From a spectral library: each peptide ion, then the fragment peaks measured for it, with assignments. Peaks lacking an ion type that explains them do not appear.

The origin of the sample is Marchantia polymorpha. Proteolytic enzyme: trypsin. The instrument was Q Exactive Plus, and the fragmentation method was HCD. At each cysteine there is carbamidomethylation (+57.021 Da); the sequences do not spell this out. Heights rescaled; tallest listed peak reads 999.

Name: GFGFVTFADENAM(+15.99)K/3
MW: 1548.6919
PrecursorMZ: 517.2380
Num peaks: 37
102.055 24 imm. E
120.081 999 imm. F
129.102 56 y1-H2O
130.086 31 y1-NH3
147.112 45 y1
177.102 486 a2
187.070 23 int(AD)
201.124 46 int(VT)
205.096 206 b2
217.081 23 int(DE-CO)
221.128 86 int(TF-CO)
230.150 33 y2-CH4SO
245.076 25 int(DE)
249.123 43 int(TF)
262.117 76 b3
294.147 73 y2
304.165 35 int(GFV)
365.185 43 y3
381.192 52 a4
405.212 49 int(GFVT)
409.186 34 b4
415.228 38 y4-CH4SO
430.154 35 int(ADEN)
479.227 62 y4
544.271 32 y5-CH4SO
581.305 21 a6
590.257 30 y5-H2O
591.288 37 b6-H2O
608.268 65 y5
609.295 30 b6
659.299 127 y6-CH4SO
723.297 135 y6
730.336 113 y7-CH4SO
794.333 134 y7
877.405 45 y8-CH4SO
941.404 57 y8
1042.446 37 y9
Posterior probability: 99%

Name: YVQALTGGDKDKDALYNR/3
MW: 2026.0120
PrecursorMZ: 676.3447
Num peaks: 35
101.071 269 imm. Q
136.075 797 imm. Y
158.092 38 y1-NH3
172.108 52 int(QA-CO)
175.118 91 y1
200.102 85 int(QA)
228.134 63 int(VQ)
235.143 999 a2
263.138 280 b2
289.161 33 y2
299.170 44 int(VQA)
313.186 74 int(QAL)
391.196 211 b3
452.222 84 y3
462.233 103 b4
561.796 113 y9++
565.307 60 y4
588.964 39 y16+++
636.343 183 y5
647.820 52 y11++
717.847 50 y13-H2O++
726.855 671 y13++
751.367 158 y6
774.384 39 y14-H2O++
783.396 451 y14++
809.906 56 y15-H2O++
810.411 81 y15-H2O++ M+1
818.915 728 y15++
873.939 163 y16-H2O++
874.435 588 y16-NH3++
879.460 90 y7
882.943 563 y16++
932.479 88 y17++
994.492 80 y8
1452.689 46 y13
Posterior probability: 99%

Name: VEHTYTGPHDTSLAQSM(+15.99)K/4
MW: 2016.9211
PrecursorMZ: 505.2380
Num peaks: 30
101.071 132 imm. Q
110.071 391 imm. H
129.102 429 y1-H2O
130.086 378 y1-NH3
136.076 236 imm. Y
147.113 316 y1
200.102 138 int(AQ)
201.122 153 a2
290.641 136 y5++
294.147 189 y2
317.182 212 y3-CH4SO
366.176 242 b3
381.180 601 y3
445.239 191 y4-CH4SO
467.222 156 b4
491.226 249 y4-H2O
492.213 472 y4-NH3
509.239 481 y4
511.740 148 b9++
516.276 303 y5-CH4SO
531.222 135 int(EHTY)
569.251 296 b10++
580.275 411 y5
610.767 221 b11-H2O++
619.774 300 b11++
654.286 999 b12-H2O++
663.289 687 b12++
710.826 255 b13-H2O++
719.828 108 b13++
755.346 118 b14++
Posterior probability: 99%

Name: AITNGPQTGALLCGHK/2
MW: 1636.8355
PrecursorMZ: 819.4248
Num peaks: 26
101.071 147 imm. Q
110.071 170 imm. H
129.102 217 y1-H2O
147.112 167 y1
157.133 768 a2
185.128 728 b2
216.097 156 int(TN)
226.117 201 int(PQ)
273.119 163 int(TNG)
341.193 369 y3
457.240 155 b5
501.221 408 y4
591.306 507 y11++
614.307 335 y5
619.817 621 y12++
676.835 221 y13++
718.850 417 y14-NH3++
727.365 790 y14++
798.423 201 y7
810.418 257 precursor-H2O++
810.909 608 precursor-NH3++
855.445 999 y8
956.487 571 y9
1181.595 536 y11
1238.613 601 y12
1352.661 254 y13
Posterior probability: 99%